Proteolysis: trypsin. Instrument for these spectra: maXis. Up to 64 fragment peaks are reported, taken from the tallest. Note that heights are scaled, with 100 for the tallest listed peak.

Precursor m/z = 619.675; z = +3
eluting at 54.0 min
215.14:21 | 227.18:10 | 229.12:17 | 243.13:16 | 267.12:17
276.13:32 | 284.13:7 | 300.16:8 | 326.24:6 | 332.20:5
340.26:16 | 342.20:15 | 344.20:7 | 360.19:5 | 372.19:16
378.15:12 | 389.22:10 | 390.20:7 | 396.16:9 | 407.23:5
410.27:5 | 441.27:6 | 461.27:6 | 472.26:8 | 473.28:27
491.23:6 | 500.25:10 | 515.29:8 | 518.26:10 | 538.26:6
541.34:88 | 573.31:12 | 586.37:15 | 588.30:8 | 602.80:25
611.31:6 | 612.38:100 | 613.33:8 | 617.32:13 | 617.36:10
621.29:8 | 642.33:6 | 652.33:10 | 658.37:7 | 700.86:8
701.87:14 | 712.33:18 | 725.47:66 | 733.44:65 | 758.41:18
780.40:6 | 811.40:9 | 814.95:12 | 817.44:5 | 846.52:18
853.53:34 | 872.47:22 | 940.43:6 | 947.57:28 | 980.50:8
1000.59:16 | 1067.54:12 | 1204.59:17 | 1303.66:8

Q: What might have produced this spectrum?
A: IDLLVVHSENYLNSLK, probability 0.99

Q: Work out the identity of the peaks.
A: 602.80: y10^2, 872.47: y15^2, 758.41: y13^2, 1204.59: y10, 229.12: b2, 342.20: b3, 701.87: y12^2, 1067.54: y9, 814.95: y14^2, 652.33: y11^2, 1303.66: y11, 980.50: y8, 642.33: b11^2, 461.27: y4